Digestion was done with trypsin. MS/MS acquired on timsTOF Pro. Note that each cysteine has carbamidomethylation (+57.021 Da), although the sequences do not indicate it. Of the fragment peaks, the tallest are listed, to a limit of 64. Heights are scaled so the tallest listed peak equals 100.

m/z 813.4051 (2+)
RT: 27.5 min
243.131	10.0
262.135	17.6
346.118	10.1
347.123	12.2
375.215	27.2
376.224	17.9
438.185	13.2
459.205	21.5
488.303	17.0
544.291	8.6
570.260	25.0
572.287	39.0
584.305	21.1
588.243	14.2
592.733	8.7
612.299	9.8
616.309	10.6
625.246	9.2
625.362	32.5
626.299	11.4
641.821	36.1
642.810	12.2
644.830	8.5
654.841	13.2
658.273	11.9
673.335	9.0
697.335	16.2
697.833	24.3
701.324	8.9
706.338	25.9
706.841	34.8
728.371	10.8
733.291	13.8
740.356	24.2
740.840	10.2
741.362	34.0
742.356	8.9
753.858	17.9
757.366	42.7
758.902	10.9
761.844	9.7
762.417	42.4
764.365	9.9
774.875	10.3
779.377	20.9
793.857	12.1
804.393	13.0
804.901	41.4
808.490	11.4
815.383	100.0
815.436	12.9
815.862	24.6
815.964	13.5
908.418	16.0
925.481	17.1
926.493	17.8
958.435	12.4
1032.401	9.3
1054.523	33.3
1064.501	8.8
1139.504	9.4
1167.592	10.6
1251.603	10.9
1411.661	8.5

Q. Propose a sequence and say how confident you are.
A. LTEDLEYHHLLDK, very strong

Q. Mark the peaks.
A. [(262.135, "y2"), (375.215, "y3"), (488.303, "y4"), (625.362, "y5"), (762.417, "y6"), (925.481, "y7"), (1054.523, "y8"), (1167.592, "y9"), (584.305, "y9(2+)"), (641.821, "y10(2+)"), (1411.661, "y11"), (706.338, "y11(2+)"), (459.205, "b4"), (572.287, "b5"), (701.324, "b6"), (1251.603, "b10"), (626.299, "b10(2+)"), (740.356, "b12(2+)"), (697.335, "y11-18(2+)"), (697.833, "y11-17(2+)"), (544.291, "a5"), (673.335, "a6"), (804.393, "prec-18(2+)"), (804.901, "prec-17(2+)"), (438.185, "internal-YHH"), (706.841, "y11(2+)+i")]